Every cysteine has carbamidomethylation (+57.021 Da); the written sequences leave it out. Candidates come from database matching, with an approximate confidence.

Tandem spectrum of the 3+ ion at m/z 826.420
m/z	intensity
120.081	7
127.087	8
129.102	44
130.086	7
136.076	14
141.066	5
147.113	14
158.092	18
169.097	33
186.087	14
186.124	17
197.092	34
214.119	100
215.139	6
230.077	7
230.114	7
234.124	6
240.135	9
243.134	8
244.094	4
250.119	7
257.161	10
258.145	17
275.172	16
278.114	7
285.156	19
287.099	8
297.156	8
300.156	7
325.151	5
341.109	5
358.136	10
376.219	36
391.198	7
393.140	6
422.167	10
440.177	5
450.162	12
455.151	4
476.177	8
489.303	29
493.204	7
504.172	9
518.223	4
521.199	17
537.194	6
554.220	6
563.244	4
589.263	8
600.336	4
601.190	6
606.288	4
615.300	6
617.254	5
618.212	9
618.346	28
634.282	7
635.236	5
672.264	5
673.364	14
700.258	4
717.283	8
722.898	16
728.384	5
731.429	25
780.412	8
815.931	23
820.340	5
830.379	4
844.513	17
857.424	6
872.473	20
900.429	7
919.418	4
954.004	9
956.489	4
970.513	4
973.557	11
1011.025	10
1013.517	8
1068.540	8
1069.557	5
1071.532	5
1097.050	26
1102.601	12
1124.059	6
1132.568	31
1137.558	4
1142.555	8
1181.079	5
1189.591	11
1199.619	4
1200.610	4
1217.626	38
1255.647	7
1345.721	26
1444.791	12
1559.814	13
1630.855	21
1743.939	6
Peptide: VNAGDNYIADVKDEELLELTQK
Estimated confidence: secure
Other contenders: nothing close
PTMs: none
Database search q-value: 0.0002
Neutral mass: 2476.238 Da
Order taken from the database: none
Fragment annotation: y1 at 147.113 | y2 at 275.172 | y3 at 376.219 | y4 at 489.303 | y5 at 618.346 | y6 at 731.429 | y7 at 844.513 | y8 at 973.557 | y9 at 1102.601 | y10 at 1217.626 | y11 at 1345.721 | y11++ at 673.364 | y12 at 1444.791 | y12++ at 722.898 | y13 at 1559.814 | y13++ at 780.412 | y14 at 1630.855 | y14++ at 815.931 | y15 at 1743.939 | y15++ at 872.473 | y16++ at 954.004 | y17++ at 1011.025 | y18++ at 1068.540 | y19++ at 1097.050 | y20++ at 1132.568 | y21++ at 1189.591 | b2 at 214.119 | b3 at 285.156 | y1-H2O at 129.102 | y1-NH3 at 130.086 | y2-NH3 at 258.145 | y5-H2O at 600.336 | y10-H2O at 1199.619 | y10-NH3 at 1200.610 | y20-NH3++ at 1124.059 | y21-NH3++ at 1181.079 | b2-NH3 at 197.092 | b4-NH3 at 325.151 | b5-NH3 at 440.177 | b6-NH3 at 554.220 | b7-NH3 at 717.283 | b9-H2O at 900.429 | a2 at 186.124 | a3 at 257.161 | int(NA-CO) at 158.092 | int(NA) at 186.087 | int(LT) at 215.139 | int(DN) at 230.077 | int(TQ) at 230.114 | int(EL) at 243.134 | int(AGD) at 244.094 | int(NY-CO) at 250.119 | int(NY) at 278.114 | int(GDN) at 287.099 | int(IAD) at 300.156 | int(NAGD) at 358.136 | int(NYI) at 391.198 | int(DNY) at 393.140 | int(GDNY) at 450.162 | imm. Y at 136.076

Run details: Digestion protease: trypsin. Mass spectrometer Orbitrap Exploris 480, fragmentation HCD.